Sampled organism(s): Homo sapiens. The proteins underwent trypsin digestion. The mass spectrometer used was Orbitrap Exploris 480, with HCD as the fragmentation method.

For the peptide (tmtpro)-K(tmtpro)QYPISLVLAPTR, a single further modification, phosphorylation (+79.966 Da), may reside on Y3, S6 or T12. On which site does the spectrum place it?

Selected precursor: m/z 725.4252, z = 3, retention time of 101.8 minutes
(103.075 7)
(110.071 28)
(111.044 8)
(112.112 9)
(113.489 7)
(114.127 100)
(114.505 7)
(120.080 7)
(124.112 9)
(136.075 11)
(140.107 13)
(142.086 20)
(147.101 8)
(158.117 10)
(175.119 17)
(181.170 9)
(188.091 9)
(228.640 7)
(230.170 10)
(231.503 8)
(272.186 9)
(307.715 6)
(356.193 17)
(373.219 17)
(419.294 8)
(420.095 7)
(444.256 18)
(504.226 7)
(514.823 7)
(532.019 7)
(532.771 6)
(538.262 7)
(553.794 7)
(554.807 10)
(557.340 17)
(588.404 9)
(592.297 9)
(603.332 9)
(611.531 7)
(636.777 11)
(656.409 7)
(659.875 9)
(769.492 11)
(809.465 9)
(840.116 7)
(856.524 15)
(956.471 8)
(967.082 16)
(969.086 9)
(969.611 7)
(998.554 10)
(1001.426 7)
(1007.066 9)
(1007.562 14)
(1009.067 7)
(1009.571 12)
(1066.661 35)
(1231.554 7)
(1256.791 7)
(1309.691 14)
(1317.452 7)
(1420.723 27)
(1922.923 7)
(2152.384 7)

For b3²⁺ at 554.807, y8 at 856.524 and y10 at 1066.661, Y3 gives a match and placement on S6 gives none. A fit to y3 at 373.219, y4 at 444.256 and y10 at 1066.661 is obtained with Y3 and not with T12. The modified residue is Y3: (tmtpro)-K(tmtpro)QY(ph)PISLVLAPTR.

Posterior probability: 99%
Annotated peaks: 136.075 imm(Y), 175.119 y1, 356.193 y3-NH3, 373.219 y3, 444.256 y4, 554.807 b3²⁺, 557.340 y5, 603.332 b4²⁺, 656.409 y6, 659.875 b5²⁺, 769.492 y7, 809.465 b8²⁺, 856.524 y8, 969.611 y9, 1066.661 y10, 1309.691 y11, 1420.723 y12-NH3